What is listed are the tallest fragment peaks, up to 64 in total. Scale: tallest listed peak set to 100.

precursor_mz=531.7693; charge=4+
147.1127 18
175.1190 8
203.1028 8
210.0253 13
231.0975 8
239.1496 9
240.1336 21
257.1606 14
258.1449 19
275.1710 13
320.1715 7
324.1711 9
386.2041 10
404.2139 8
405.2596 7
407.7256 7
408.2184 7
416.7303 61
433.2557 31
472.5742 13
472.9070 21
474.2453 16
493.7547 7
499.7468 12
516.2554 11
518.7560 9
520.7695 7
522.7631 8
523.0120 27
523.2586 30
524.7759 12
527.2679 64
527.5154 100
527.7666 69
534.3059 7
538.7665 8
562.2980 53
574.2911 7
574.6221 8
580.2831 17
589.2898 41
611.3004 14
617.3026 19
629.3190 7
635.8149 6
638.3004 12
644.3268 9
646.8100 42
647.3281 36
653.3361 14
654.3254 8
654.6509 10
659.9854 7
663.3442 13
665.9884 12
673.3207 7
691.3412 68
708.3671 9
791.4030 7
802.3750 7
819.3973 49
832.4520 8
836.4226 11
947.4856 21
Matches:
* RYLEEQKTEN[Deamidated]GKDKEQK - 0.99
PTMs: deamidation on N10; Elemental formula: C89H146N26O34; Bonds covered: 13 of 16; From protein: Thyroid hormone receptor-associated protein 3 (THRAP3, Q9Y2W1); Residues: 347-363; Stretches of unproven order: R1-Y2, G11-K12, D13-K14
Identified fragments:
147.1127 18 y1+
175.1190 8 unassigned
203.1028 8 int(TE-CO)
210.0253 13 unassigned
231.0975 8 int(TE)
239.1496 9 unassigned
240.1336 21 unassigned
257.1606 14 y2-H2O+
258.1449 19 y2-NH3+
275.1710 13 y2+
320.1715 7 b2+
324.1711 9 y5++
386.2041 10 y3-H2O+
404.2139 8 y3+
405.2596 7 a3+
407.7256 7 y7-H2O++
408.2184 7 y7-NH3++
416.7303 61 y7++
433.2557 31 b3+
472.5742 13 unassigned
472.9070 21 unassigned
474.2453 16 unassigned
493.7547 7 unassigned
499.7468 12 unassigned
516.2554 11 unassigned
518.7560 9 unassigned
520.7695 7 unassigned
522.7631 8 unassigned
523.0120 27 unassigned
523.2586 30 unassigned
524.7759 12 b8++
527.2679 64 p-H2O++++
527.5154 100 p-NH3++++
527.7666 69 p-NH3++++ isotope
534.3059 7 a4+
538.7665 8 y9++
562.2980 53 b4+
574.2911 7 b14+++
574.6221 8 b14+++ isotope
580.2831 17 unassigned
589.2898 41 b9++
611.3004 14 unassigned
617.3026 19 b15+++
629.3190 7 y5-H2O+
635.8149 6 unassigned
638.3004 12 b10-NH3++
644.3268 9 y11-H2O++
646.8100 42 b10++
647.3281 36 unassigned
653.3361 14 y11++
654.3254 8 unassigned
654.6509 10 unassigned
659.9854 7 b16+++
663.3442 13 a5+
665.9884 12 unassigned
673.3207 7 unassigned
691.3412 68 b5+
708.3671 9 unassigned
791.4030 7 a6+
802.3750 7 b6-NH3+
819.3973 49 b6+
832.4520 8 y7+
836.4226 11 unassigned
947.4856 21 b7+

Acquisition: This sample is of Homo sapiens origin. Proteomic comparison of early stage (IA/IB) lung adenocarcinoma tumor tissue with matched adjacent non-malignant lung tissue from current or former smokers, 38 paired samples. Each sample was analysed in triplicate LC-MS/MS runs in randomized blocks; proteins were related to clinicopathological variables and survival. Sample details: material: lung tissue; clinical group: lung adenocarcinoma tumor; method: nanoLC-MS/MS, Q Exactive Plus, data-dependent, label-free. Proteins were proteolysed with trypsin. The experiment used HCD for fragmentation.